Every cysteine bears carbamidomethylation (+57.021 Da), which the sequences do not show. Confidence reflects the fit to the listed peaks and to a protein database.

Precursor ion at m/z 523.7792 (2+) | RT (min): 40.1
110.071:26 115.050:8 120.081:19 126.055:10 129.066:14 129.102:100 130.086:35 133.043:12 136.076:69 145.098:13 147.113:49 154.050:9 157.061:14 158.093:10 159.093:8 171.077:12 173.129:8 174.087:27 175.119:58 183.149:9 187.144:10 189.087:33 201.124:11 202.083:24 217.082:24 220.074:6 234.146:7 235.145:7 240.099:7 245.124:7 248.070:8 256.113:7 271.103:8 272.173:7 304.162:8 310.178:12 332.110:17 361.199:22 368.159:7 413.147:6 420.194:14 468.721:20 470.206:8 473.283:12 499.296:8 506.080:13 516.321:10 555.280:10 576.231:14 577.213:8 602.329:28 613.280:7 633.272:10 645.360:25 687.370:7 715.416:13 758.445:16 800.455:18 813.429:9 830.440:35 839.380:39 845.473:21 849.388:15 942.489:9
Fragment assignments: 147.113: y1 | 516.321: y4 | 645.360: y5 | 758.445: y6 | 845.473: y7 | 202.083: b2 | 129.102: y1-H2O | 130.086: y1-NH3 | 499.296: y4-NH3 | 271.103: b3-H2O | 174.087: a2
Putative peptide: NSSLEQQLK (99%)
Theoretical neutral mass: 1045.5404 Da; Precursor mass error: +3.3 ppm; Matched intensity: 29%; From protein: Golgin subfamily A conserved domain-containing protein (A0A8R2LUQ6); Residues: 239-247; Taxon: Bombyx mori; Observed mass: 1045.544 Da

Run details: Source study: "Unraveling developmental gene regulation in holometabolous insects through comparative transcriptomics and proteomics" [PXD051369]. The analysed material came from Bombyx mori. Developmental time course of the silkworm Bombyx mori covering egg, larval, pupal and adult stages, profiled by paired proteomics and 3' RNA-seq from the same whole-animal samples. Five pooled replicates per timepoint were measured by label-free single-shot proteomics to characterise stage-specific protein dynamics and compare them with transcripts and with Drosophila melanogaster. Proteins were digested with trypsin. The instrument was Orbitrap Exploris 480, and the fragmentation method was HCD.